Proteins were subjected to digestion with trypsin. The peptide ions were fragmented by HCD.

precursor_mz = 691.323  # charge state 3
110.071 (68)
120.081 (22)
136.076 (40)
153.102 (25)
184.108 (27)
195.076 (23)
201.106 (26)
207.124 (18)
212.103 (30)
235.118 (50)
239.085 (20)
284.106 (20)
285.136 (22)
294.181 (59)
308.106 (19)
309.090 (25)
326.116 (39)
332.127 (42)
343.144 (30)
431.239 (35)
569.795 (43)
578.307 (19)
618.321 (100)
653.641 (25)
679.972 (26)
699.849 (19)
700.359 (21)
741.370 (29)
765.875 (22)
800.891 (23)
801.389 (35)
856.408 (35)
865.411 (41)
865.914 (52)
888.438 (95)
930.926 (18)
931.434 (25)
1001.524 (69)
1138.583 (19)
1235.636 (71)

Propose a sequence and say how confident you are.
{"NPMEAMYPHIFYFHFK": "99%"}

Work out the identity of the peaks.
imm(H)	110.071
imm(F)	120.081
imm(Y)	136.076
a2	184.108
b2-NH3	195.076
int. PH-CO	207.124
b2	212.103
int. PH	235.118
int. FH	285.136
y2	294.181
b3-NH3	326.116
int. MEA	332.127
b3	343.144
y3	431.239
y8²⁺	569.795
y4	578.307
y9²⁺	618.321
y10²⁺	699.849
y5	741.370
y12²⁺	800.891
y12²⁺+i	801.389
y13-H2O²⁺	856.408
y13²⁺	865.411
y13²⁺+i	865.914
y6	888.438
y14²⁺	930.926
y14²⁺+i	931.434
y7	1001.524
y8	1138.583
y9	1235.636

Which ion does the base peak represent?
The ion y9²⁺ gives the peak at m/z 618.321; it corresponds to the last 9 residues (PHIFYFHFK), charge 2+.